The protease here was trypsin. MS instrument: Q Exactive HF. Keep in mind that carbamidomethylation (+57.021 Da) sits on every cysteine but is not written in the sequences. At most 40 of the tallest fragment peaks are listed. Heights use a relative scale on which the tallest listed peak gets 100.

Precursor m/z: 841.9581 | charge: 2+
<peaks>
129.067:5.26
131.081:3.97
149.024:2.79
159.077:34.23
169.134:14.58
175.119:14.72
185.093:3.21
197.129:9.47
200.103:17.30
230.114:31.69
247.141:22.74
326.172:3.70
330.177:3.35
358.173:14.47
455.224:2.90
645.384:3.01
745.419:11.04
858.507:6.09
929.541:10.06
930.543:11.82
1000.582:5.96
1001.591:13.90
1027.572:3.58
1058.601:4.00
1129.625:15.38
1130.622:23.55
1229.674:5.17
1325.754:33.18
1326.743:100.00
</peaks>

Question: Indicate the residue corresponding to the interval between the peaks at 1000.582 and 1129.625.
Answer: Difference 129.043, in line with glutamate (E) (residue mass 129.043).

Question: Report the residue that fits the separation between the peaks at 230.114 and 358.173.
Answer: The gap equals 128.059 and corresponds to glutamine (Q), which has a residue mass of 128.059.

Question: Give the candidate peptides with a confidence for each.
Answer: {"TGAQPVEAALTQIVER": "confident"}

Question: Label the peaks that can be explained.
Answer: int(GA) 129.067; a2 131.081; b2 159.077; int(PV-CO) 169.134; y1 175.119; int(PV) 197.129; int(AQ) 200.103; b3 230.114; int(PVE) 326.172; a4 330.177; b4 358.173; b5 455.224; y6 745.419; y7 858.507; y8 929.541; y8 M+1 930.543; y9 1000.582; y10 1129.625; y12 1325.754